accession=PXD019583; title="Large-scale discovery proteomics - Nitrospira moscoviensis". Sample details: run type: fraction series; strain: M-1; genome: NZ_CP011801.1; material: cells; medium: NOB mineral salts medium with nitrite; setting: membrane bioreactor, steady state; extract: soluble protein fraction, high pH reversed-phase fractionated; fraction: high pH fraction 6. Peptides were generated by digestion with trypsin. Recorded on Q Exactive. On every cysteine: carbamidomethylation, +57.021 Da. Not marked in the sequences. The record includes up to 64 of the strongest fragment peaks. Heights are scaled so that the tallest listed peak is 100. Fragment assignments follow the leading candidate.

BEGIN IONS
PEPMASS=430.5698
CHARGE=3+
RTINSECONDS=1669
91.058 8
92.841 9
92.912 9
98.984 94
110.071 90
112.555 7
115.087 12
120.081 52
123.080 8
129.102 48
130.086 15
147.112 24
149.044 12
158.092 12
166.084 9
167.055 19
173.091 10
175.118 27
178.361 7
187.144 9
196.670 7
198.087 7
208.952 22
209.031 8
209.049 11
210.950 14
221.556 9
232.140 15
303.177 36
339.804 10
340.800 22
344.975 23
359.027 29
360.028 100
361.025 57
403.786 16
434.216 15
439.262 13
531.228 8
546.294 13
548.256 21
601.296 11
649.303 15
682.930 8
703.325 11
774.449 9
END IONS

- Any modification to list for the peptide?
  No, nothing to report.

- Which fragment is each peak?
    175.118 y1 +R
  232.140 y2 +G
  303.177 y3 +A
  434.216 y4 +M
  548.256 y5 +N
  649.303 y6 +T
  158.092 y1-17
  531.228 y5-17
  703.325 y7-17
  120.081 b3-18(2+)
  439.262 b5-18

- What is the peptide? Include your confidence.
  KGAVTIATNMAGR
Certainty: confident, 99%

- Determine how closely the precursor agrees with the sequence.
  Taking 430.5713 as the calculated m/z, the error equals -3.5 ppm.

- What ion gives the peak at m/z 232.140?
  The identity of the m/z 232.140 peak is y2: the last 2 residues (GR), charge 1+.